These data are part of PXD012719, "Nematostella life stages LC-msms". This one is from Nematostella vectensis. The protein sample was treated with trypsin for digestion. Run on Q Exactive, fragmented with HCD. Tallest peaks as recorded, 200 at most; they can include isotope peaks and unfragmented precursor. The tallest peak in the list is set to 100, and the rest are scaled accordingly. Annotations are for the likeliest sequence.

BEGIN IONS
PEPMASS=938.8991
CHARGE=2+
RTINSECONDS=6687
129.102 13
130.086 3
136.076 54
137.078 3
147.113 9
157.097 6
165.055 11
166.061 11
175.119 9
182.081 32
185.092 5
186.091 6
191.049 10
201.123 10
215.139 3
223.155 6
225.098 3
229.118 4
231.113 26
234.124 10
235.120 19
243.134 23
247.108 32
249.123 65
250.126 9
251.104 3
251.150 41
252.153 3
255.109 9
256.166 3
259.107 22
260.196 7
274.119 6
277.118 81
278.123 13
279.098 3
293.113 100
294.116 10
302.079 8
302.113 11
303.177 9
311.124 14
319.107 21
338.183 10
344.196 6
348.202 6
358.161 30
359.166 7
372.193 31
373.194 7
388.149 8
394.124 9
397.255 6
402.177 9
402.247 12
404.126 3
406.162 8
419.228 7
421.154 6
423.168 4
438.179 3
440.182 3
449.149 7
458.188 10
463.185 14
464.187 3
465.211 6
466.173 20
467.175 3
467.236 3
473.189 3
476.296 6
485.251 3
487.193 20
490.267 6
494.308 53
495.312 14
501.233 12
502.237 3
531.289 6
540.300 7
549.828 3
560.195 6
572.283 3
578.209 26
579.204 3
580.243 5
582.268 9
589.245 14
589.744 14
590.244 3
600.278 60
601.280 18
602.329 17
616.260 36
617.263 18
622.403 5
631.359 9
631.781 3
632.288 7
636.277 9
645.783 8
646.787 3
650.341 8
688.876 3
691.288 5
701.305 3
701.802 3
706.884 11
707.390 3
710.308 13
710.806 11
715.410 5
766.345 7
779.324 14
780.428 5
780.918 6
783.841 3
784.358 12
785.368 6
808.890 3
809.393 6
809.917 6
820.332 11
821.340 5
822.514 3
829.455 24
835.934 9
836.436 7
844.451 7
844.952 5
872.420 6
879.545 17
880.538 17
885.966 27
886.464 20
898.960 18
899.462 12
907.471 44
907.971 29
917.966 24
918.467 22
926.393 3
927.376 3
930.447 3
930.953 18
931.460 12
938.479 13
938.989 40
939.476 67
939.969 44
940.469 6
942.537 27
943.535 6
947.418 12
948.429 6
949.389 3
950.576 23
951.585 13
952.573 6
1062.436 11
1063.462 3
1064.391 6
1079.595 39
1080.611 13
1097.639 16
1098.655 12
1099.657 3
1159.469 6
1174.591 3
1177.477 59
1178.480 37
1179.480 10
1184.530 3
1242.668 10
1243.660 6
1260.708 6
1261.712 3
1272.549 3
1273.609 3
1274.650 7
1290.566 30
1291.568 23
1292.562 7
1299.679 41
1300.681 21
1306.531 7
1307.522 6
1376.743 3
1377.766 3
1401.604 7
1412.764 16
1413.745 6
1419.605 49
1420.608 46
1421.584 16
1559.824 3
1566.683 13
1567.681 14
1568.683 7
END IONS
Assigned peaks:
136.076 → imm(Y)
137.078 → imm(Y) 13C
182.081 → y1
223.155 → a2
251.150 → b2
252.153 → b2 13C
293.113 → y2-18
294.116 → y2-18 13C
311.124 → y2
338.183 → b3
358.161 → DIE internal
359.166 → DIE internal 13C
388.149 → EFE-18 internal
394.124 → YDD internal
406.162 → EFE internal
440.182 → y3-18
458.188 → y3
463.185 → DPSY internal
464.187 → DPSY internal 13C
465.211 → b8-18^2
467.236 → b4-18
473.189 → DDIE internal
485.251 → b4
487.193 → HSFD internal
572.283 → a5
578.209 → PSYDD internal
580.243 → b10-18^2
582.268 → b5-18
589.245 → b10^2
589.744 → b10^2 13C
590.244 → b10^2 13C2
600.278 → b5
601.280 → b5 13C
645.783 → b11^2
691.288 → PSYDDI internal
701.305 → b12-18^2
701.802 → b12-18^2 13C
710.308 → b12^2
710.806 → b12^2 13C
766.345 → b7-18
783.841 → b13^2
784.358 → b7
785.368 → b7 13C
947.418 → b8
948.429 → b8 13C
1062.436 → b9
1159.469 → b10-18
1177.477 → b10
1178.480 → b10 13C
1179.480 → b10 13C2
1272.549 → b11-18
1290.566 → b11
1291.568 → b11 13C
1292.562 → b11 13C2
1401.604 → b12-18
1419.605 → b12
1420.608 → b12 13C
1566.683 → b13
1567.681 → b13 13C
1568.683 → b13 13C2
Top candidate: IHSFDPSYDDIEFEY
Confidence in the match: firm
PTMs: none; Precursor mass error: -0.1 ppm; Explained intensity: 35%; Organism: Nematostella vectensis; Precursor neutral mass: 1875.784 Da